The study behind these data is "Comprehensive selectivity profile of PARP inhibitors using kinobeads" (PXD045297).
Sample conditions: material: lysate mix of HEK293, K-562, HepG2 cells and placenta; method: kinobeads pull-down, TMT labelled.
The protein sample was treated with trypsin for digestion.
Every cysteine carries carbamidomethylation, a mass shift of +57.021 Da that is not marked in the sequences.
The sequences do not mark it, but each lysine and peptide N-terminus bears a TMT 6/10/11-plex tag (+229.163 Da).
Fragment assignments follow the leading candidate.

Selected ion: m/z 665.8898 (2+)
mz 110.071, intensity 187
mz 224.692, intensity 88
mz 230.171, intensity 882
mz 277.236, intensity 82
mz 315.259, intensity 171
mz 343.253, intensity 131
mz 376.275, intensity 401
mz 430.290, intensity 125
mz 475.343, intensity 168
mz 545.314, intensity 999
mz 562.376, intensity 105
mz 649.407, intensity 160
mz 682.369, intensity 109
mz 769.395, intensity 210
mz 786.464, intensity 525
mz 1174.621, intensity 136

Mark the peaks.
- y1, 376.275
- y2, 475.343
- y3, 562.376
- y4, 649.407
- y5, 786.464
- b1, 343.253
- b2, 430.290
- b3, 545.314
- b4, 682.369
- b5, 769.395
- a1, 315.259
- immonium H, 110.071
- intact tag, 230.171

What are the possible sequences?
ISDHSSVK, very high

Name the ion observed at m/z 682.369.
Assignment for m/z 682.369: b4, i.e. the first 4 residues (ISDH), charge 1+.